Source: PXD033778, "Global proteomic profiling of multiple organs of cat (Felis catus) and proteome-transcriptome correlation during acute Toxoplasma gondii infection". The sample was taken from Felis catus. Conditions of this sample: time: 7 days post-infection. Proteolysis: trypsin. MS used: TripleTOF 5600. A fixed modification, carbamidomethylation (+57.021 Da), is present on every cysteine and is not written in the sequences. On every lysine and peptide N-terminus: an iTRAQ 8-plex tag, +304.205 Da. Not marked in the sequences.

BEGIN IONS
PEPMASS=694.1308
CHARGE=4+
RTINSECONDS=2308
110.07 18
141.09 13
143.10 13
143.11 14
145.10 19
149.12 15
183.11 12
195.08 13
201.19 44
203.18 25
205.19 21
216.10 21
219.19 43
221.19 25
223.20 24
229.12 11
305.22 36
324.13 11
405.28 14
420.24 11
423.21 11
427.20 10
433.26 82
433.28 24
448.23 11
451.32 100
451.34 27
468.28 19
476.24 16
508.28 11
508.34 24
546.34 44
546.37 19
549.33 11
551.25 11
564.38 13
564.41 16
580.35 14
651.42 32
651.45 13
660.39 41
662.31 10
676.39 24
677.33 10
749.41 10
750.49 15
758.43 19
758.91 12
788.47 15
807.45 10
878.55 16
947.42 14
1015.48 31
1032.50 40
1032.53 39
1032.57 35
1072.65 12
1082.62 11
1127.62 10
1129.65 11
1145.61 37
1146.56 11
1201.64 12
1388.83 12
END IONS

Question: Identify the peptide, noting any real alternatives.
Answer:
- QINQEDLISQVEGHQVSLK (confidence 0.99)

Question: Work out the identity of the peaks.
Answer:
451.32 y1
651.42 y3
750.49 y4
878.55 y5
1072.65 y7
758.43 y11^2+
433.28 b1
546.34 b2
660.39 b3
788.47 b4
1032.53 b6
1145.61 b7
749.41 y11-H2O^2+
1015.48 b6-NH3
1127.62 b7-H2O
405.28 a1
324.13 int(EGH)
110.07 Imm-H

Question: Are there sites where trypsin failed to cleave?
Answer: None were missed.

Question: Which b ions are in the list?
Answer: b1, b2, b3, b4, b6 and b7.

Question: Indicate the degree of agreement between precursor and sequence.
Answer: From the calculated m/z, 694.1381, an error of -10.5 ppm follows.